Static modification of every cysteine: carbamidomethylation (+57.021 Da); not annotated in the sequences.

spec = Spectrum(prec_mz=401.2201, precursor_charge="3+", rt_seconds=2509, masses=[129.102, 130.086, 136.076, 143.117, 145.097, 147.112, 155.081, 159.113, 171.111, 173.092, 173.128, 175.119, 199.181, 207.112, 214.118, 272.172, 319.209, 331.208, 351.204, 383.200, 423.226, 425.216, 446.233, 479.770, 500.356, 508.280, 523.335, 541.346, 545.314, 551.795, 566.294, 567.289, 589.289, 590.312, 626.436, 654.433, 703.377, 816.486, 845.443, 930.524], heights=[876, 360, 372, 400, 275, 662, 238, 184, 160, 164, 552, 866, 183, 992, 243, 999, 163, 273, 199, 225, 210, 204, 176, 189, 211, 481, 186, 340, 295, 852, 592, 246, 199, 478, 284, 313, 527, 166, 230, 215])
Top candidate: VSGLGDKVDVGR (prob. 0.99)
Mods: none
Formula: C50H88N16O18
Precursor error: -6.5 ppm
Share of listed intensity explained: 23%
Residues whose order the peaks leave open: G5-V8, V10-G11
Matched peaks:
159.113: a2
175.119: y1
331.208: y3
423.226: y8(2+)
446.233: y4
479.770: y9(2+)
508.280: y10(2+)
551.795: y11(2+)
845.443: y8

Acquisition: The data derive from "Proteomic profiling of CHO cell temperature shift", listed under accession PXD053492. The sample originates from Cricetulus griseus. The study asks how lowering culture temperature changes the proteome of a monoclonal antibody-producing CHO-K1 cell line. Shake-flask cultures were grown at 37 °C, and after 48 h some flasks were shifted to 31 °C while the others stayed at 37 °C. Cells were sampled for label-free LC-MS/MS proteomics. Cells were lysed in RIPA buffer with sonication, then digested with trypsin by semi-automated SP3. Peptides were separated by nano C18 reversed-phase LC with a 150 min gradient and analysed by Orbitrap DDA (top 20 HCD) in positive mode. Conditions of this sample: strain: CHO-K1 (monoclonal antibody producing); material: cells; medium: SFM-II; treatment: 37 °C (no shift). Digestion of the proteins employed trypsin. MS instrument: Orbitrap Eclipse | fragmentation: HCD.